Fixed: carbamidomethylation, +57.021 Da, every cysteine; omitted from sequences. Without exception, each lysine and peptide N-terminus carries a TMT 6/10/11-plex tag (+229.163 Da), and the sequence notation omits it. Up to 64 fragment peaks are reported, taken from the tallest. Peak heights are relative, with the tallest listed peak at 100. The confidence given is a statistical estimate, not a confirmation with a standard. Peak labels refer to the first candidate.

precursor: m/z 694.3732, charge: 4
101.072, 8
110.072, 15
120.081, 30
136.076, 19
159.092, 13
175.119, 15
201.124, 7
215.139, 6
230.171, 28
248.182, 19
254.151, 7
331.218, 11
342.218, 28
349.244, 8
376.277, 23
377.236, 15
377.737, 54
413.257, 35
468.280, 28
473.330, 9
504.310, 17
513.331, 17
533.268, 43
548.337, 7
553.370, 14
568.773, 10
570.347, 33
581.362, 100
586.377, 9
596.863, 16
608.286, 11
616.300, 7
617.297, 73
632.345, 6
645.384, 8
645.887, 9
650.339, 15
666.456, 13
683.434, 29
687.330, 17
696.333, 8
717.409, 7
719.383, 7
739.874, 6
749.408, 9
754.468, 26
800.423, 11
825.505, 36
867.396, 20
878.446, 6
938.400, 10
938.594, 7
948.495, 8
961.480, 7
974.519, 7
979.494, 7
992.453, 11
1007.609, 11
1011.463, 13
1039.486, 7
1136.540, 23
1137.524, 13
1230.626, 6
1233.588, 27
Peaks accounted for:
175.119: y1 +R
533.268: y5
696.333: y6 +Y
867.396: y8 +GN
1039.486: y10 +TA
1136.540: y11 +P
568.773: y11 2+
1233.588: y12 +P
617.297: y12 2+
331.218: b1 +T
570.347: b4 +PAA
683.434: b5 +L
754.468: b6 +A
825.505: b7 +A
938.594: b8 +L
608.286: y12-H2O 2+
687.330: y14-H2O 2+
1007.609: b9-H2O
136.076: imm Y
230.171: intact tag
Candidates, best first: {"TPAALAALSLTGSGTPPTAGNYPSSSR": "99%"}
PTMs: only the fixed ones | Monoisotopic mass: 2773.4449 Da | Mass error: +6.8 ppm | Matched intensity: 40% | Backbone bonds with an ion: 13 of 26 | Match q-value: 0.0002 | Residues the ladder does not order: P2-A4, S9-T15, T18-A19, G20-N21, P23-S26

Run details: The sample was sourced from Rattus norvegicus. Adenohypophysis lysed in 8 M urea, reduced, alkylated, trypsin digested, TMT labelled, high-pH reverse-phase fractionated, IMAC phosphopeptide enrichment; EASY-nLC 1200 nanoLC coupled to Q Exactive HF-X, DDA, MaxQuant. Sample conditions: material: adenohypophysis; multiplexed conditions: negative control and GnRH (gonadorelin) treated. Digestion enzyme: trypsin. The experiment used HCD for fragmentation.